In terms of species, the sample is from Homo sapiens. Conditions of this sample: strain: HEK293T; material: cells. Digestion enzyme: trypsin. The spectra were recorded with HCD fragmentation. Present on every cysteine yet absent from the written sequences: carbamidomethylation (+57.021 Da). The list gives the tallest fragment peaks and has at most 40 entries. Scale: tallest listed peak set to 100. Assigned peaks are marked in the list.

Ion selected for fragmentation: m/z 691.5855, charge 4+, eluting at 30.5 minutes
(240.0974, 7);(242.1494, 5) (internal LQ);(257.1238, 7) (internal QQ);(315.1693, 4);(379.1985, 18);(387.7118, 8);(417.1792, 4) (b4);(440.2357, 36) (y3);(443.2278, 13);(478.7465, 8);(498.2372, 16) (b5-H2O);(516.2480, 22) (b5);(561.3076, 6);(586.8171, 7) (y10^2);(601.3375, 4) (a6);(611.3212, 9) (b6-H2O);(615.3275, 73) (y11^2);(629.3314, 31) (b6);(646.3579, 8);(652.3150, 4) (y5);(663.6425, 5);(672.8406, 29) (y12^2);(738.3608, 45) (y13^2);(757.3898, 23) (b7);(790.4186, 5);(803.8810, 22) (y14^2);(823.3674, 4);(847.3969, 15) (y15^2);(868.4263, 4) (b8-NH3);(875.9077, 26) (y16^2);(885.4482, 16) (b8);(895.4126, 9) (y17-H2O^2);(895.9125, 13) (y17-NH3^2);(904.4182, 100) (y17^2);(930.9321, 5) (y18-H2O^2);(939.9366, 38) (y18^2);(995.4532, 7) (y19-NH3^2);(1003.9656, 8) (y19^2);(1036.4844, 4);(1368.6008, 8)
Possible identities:
- TPMSVLQQAGGSMMDGPGPRIPDHQR (95%)
Modifications: none
Elemental formula: C114H187N37O37S3
Calculated monoisotopic mass: 2762.3051 Da
Precursor error: +2.8 ppm
Protein match: Serine/arginine repetitive matrix protein 2 (SRRM2, Q9UQ35)
Location: 2144-2169
Protein's organism: Homo sapiens
Measured neutral mass: 2762.313 Da
Residues whose order the peaks leave open: T1-S4, P17-I21, P22-D23, H24-R26